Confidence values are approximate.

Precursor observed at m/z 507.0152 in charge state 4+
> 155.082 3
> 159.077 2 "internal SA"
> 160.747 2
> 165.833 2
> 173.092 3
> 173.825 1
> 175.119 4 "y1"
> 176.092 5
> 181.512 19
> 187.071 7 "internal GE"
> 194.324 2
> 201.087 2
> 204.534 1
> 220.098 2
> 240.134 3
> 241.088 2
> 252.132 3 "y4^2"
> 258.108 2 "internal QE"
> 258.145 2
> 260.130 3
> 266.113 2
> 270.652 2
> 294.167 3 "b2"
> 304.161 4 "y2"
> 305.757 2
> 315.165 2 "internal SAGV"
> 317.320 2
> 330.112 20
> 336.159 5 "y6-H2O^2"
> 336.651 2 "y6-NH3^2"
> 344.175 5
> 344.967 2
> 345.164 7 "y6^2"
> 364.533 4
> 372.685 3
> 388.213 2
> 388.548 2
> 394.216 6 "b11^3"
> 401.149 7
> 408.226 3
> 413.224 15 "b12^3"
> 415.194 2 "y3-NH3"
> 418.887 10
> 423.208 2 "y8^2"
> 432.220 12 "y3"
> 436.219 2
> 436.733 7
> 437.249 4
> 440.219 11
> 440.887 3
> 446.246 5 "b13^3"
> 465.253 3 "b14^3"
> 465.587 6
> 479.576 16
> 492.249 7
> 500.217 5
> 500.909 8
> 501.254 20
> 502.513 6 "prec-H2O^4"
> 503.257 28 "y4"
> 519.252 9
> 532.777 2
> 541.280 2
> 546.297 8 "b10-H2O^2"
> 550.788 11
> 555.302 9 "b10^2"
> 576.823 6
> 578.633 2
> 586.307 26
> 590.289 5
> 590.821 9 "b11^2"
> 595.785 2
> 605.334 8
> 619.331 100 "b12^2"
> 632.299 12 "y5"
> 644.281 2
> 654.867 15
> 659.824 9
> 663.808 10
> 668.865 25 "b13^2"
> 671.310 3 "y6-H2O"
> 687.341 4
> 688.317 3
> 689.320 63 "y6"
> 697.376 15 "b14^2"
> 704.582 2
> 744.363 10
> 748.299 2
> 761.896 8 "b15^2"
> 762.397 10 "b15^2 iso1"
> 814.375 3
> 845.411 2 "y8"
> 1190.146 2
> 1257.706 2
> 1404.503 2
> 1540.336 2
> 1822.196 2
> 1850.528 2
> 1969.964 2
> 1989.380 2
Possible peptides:
- RHPPPRPSPSAGVGEAQER - high
Modified residues: none
Chemical formula: C85H137N31O27
Monoisotopic mass: 2024.0300 Da
Bonds covered: 10 of 18
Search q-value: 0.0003
Taxon: Chlamydomonas reinhardtii
Neutral mass: 2024.032 Da
Order taken from the database: R1-H2, P3-S10
Probable second peptide in the scan: EAM(+15.99)AVEKGPASEQR (3+), giving 201.09: b2 | 519.25: y4 | 590.29: y5 | 687.34: y6 | 744.36: y7

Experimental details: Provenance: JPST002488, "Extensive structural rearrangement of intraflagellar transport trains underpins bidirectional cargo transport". Sample: Chlamydomonas reinhardtii. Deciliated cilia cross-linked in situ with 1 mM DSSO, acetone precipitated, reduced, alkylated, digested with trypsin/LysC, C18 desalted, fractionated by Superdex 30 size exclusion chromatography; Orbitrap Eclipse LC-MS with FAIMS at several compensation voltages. Sample conditions: strain: CC-4422 (dhc1b-3, mt+); genotype: dhc1b-3 temperature-sensitive dynein-2 heavy chain mutant; material: cilia; treatment: 34 °C for 10 hours, in situ DSSO cross-linking; medium: Tris-acetate-phosphate (TAP); extract: DSSO cross-linked peptides, size exclusion chromatography fraction; fraction: SEC B12. Digestion: trypsin. Mass spectrometer: Orbitrap Eclipse.